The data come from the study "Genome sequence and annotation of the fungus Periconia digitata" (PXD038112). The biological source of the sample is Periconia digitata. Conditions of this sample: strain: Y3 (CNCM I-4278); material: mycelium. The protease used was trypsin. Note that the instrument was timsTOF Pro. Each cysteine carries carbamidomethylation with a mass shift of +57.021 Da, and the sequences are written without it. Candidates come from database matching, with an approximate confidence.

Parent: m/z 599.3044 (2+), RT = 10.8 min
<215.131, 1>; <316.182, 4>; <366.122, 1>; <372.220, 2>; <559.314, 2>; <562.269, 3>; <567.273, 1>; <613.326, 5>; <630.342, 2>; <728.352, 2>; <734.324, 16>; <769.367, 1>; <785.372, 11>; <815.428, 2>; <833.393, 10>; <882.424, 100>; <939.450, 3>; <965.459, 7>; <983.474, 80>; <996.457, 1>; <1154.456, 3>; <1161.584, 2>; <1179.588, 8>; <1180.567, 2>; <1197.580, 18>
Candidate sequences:
#1 TITPGDGPSPQK: confident, 99%
PTMs: none; Elemental formula: C51H84N14O19; Monoisotopic mass: 1196.6037 Da; Mass error: -7.9 ppm; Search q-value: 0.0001; From protein: peptidylprolyl isomerase (PDIGIT_LOCUS5392, A0A9W4UAI2); Order not fixed by the main ion series: T1-I2, G7-S9, P10-K12
Marked peaks: 882.424 y9; 983.474 y10; 785.372 y8; 965.459 y10-H2O; 613.326 y6; 316.182 b3; 728.352 y7; 372.220 y3; 567.273 b6-H2O